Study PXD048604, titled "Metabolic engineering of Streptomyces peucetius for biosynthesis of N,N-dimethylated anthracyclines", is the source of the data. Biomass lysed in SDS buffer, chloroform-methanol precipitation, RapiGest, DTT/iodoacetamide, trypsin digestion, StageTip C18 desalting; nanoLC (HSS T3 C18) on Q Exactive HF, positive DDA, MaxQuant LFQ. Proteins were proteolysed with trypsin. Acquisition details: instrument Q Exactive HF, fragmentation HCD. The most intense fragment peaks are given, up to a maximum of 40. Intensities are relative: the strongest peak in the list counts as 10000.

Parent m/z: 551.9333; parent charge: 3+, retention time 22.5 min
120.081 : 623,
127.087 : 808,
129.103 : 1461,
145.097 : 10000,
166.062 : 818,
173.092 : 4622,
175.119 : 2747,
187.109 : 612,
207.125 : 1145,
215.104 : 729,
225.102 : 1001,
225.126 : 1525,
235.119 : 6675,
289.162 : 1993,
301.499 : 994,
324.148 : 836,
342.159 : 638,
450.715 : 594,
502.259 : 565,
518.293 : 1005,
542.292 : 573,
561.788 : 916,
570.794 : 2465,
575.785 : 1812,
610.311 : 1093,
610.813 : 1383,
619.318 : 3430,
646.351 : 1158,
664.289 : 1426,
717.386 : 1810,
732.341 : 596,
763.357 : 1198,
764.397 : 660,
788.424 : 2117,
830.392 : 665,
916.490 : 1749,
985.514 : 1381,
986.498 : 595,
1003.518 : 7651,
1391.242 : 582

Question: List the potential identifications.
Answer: TAEDPHSQAAQTLER
Posterior probability: 99%
Competing matches: -

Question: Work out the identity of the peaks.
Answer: 175.119: y1, 518.293: y4, 646.351: y5, 717.386: y6, 788.424: y7, 916.490: y8, 1003.518: y9, 502.259: y9^2, 570.794: y10^2, 619.318: y11^2, 173.092: b2, 985.514: y9-18, 986.498: y9-17, 561.788: y10-18^2, 610.311: y11-18^2, 610.813: y11-17^2, 732.341: y13-18^2, 145.097: a2, 207.125: internal PH-28, 235.119: internal PH

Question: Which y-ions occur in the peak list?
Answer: y1, y4, y5, y6, y7, y8, y9, y10 and y11.

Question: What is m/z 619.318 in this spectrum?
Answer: The ion observed at m/z 619.318 is y11^2. It represents the last 11 residues (PHSQAAQTLER), charge 2+.